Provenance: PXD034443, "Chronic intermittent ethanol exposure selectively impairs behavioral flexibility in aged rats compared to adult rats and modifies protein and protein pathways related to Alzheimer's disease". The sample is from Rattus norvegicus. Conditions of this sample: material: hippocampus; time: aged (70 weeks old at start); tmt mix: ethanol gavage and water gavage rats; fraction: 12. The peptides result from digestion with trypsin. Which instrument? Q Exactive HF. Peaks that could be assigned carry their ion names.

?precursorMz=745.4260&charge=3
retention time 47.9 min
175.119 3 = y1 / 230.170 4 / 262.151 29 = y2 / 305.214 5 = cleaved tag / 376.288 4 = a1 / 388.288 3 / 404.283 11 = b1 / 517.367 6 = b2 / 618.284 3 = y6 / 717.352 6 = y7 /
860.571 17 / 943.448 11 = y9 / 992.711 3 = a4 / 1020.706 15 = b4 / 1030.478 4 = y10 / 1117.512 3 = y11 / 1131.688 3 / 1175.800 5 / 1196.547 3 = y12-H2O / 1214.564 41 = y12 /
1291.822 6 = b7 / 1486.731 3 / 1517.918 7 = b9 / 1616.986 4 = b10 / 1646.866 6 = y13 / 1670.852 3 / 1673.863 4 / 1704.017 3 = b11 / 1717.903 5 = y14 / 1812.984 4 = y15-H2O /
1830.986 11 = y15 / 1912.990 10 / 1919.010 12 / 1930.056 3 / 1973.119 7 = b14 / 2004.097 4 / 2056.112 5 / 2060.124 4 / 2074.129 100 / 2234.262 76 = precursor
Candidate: (+304.21)-VLAK(+304.21)PSSPEVSGPDSR 0.99
PTMs: a TMTpro tag on the N-terminus and a TMTpro tag on K4
Error: -0.1 ppm
Intensity explained: 60%
Observed mass: 2233.256 Da
Cleavage: one end was not made by the enzyme